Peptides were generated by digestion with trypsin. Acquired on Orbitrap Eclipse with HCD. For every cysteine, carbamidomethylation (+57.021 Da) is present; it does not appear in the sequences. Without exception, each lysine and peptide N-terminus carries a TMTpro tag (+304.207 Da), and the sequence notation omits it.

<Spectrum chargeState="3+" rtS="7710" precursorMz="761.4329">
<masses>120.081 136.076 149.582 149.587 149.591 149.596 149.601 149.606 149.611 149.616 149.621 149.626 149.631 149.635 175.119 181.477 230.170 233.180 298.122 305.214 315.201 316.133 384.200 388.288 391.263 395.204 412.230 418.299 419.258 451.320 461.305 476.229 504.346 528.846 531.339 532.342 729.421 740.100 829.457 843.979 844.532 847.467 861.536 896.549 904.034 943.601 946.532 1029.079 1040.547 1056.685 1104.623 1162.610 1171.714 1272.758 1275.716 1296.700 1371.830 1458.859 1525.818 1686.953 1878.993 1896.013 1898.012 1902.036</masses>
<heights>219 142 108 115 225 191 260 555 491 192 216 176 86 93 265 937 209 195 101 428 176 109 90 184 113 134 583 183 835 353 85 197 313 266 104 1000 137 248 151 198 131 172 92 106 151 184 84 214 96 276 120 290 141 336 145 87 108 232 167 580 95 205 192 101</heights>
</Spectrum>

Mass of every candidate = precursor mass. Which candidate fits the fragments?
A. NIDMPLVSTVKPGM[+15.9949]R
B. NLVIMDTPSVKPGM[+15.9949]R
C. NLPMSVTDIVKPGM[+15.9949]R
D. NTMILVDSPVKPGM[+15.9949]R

C
Count of matched b and y ions: 6 for A, 6 for B, 8 for C and 5 for D.

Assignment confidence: 99%
Peak identities:
532.342 b2
419.258 b1
412.230 y4-CH4SO
1686.953 y13-CH4SO
305.214 whole tag
1272.758 y9-CH4SO
504.346 a2
1162.610 b8
1056.685 y7-CH4SO
175.119 y1
740.100 precursor-CH4SO^3
1458.859 y11-CH4SO
476.229 y4
943.601 y6-CH4SO
847.467 b5
904.034 b11^2
829.457 b5-H2O
1171.714 y8-CH4SO
844.532 y5-CH4SO
391.263 a1
316.133 PMS internal
1371.830 y10-CH4SO
298.122 PMS-H2O internal
946.532 b6